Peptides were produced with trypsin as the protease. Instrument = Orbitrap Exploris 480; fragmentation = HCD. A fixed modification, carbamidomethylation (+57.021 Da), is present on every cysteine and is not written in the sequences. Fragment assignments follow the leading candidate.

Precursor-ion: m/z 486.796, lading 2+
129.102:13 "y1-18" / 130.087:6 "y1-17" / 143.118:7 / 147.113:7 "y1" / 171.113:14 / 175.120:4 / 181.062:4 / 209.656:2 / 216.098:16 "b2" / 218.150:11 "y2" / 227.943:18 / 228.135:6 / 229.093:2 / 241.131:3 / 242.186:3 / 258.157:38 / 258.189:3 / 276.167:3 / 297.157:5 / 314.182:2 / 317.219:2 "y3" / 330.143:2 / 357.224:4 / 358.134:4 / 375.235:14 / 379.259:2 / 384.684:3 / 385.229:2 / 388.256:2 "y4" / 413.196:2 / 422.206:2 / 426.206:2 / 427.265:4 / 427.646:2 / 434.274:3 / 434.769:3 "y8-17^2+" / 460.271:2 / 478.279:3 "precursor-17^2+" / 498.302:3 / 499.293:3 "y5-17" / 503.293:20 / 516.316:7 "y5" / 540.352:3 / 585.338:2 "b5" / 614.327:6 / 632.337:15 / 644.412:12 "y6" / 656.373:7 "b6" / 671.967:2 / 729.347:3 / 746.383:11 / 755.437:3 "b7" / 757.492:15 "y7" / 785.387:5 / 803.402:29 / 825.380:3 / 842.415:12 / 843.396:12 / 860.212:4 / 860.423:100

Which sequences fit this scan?
SQLKQAVAK [99%]

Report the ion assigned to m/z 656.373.
The signal at m/z 656.373 is annotated b6: the first 6 residues (SQLKQA), charge 1+.